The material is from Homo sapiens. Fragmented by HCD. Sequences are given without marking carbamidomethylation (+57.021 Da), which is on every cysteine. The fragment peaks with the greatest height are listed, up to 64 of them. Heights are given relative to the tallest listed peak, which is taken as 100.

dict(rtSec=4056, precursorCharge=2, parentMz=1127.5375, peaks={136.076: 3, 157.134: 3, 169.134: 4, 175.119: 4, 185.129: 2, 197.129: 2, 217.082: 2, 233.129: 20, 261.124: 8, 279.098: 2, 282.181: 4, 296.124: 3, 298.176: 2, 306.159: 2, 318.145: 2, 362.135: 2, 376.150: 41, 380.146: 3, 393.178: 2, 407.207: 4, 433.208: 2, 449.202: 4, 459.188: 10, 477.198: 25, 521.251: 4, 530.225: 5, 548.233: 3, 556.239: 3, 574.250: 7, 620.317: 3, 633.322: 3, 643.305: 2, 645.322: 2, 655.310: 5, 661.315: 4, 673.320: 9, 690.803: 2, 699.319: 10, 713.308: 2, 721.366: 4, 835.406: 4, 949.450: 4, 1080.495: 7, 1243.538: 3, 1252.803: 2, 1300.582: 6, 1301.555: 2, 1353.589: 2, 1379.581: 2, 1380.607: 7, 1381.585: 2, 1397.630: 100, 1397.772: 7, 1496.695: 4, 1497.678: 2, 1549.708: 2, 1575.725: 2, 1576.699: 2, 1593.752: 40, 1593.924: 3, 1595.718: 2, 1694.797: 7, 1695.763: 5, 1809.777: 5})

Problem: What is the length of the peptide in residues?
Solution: It contains 20 residues.

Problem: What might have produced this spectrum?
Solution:
1) ALPYDTPVPGYMNNTVNTMR (99%)

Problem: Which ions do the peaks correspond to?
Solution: y1 175.119, y2 306.159, y3 407.207, y4 521.251, y5 620.317, y6 721.366, y7 835.406, y8 949.450, y9 1080.495, y11 1300.582, y12 1397.630, y12^2 699.319, y13 1496.695, y14 1593.752, y15 1694.797, b2 185.129, b3 282.181, b6 661.315, y12-NH3 1380.607, y12-NH3^2 690.803, b6-H2O 643.305, a2 157.134, a6 633.322, PV-CO internal 169.134, PV internal 197.129, DT internal 217.082, PY-CO internal 233.129, PY internal 261.124, YD internal 279.098, TPV internal 298.176, PGY internal 318.145, YDT-H2O internal 362.135, PYD internal 376.150, YDT internal 380.146, PYDT internal 477.198, PYDTP internal 574.250, PYDTPV internal 673.320, imm Y 136.076

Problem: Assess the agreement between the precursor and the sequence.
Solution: From the calculated m/z, 1127.5352, an error of +2.0 ppm follows.

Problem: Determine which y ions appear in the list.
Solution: y1, y2, y3, y4, y5, y6, y7, y8, y9, y11, y12, y13, y14 and y15.